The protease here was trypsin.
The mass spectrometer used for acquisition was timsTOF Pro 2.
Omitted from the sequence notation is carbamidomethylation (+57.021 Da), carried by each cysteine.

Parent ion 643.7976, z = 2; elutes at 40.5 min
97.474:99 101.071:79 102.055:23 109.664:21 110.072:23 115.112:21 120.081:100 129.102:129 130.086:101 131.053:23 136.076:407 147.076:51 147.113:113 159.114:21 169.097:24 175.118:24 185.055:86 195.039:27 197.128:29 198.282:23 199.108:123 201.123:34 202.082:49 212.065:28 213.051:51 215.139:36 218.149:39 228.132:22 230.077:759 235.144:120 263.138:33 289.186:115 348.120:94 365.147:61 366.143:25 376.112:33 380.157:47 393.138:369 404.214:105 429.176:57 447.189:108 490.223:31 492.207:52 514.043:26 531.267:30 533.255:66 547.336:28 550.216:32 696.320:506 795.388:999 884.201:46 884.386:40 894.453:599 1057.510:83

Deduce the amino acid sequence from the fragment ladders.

Precursor m/z = 643.7976, charge = 2+, neutral mass = 1285.581 Da.

In the y series, reading runs from the C-terminus and begins at water plus a proton (19.018):
y1 147.113: +128.095 = K
y2 218.149: +71.036 = A
y3 289.186: +71.037 = A
y4 404.214: +115.028 = D
y5 533.255: +129.041 = E
y6 696.320: +163.065 = Y
y7 795.388: +99.068 = V
y8 894.453: +99.065 = V
y9 1057.510: +163.057 = Y
Gap between the last y ion and the whole peptide (MH+): 229.08 = maybe D + N; order not shown

In the b series, reading runs from the N-terminus and begins at a proton (1.007):
b2 230.077: +229.070 = maybe D + N; order not shown
b3 393.138: +163.061 = Y
b4 492.207: +99.069 = V

These singly charged ions give only part of the sequence: [229.070 Da]YVVYEDAAK.

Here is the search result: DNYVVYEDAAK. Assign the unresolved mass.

DN accounts for the 229.070 gap (calc. 229.070).
Total: 1285.583 Da calculated, 1285.581 Da from the precursor.

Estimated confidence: almost certain, 99%
Peaks accounted for: 795.39 [y7+], 230.08 [b2+], 894.45 [y8+], 696.32 [y6+], 136.08 [immonium Y], 393.14 [b3+], 129.10 [y1-H2O+], 235.14 [internal YV-CO], 289.19 [y3+], 147.11 [y1+], 404.21 [y4+], 130.09 [y1-NH3+], 1057.51 [y9+], 533.26 [y5+], 365.15 [a3+], 492.21 [b4+], 213.05 [b2-NH3+], 202.08 [a2+], 218.15 [y2+], 201.12 [y2-NH3+], 376.11 [b3-NH3+], 263.14 [internal YV], 212.07 [b2-H2O+], 102.06 [immonium E]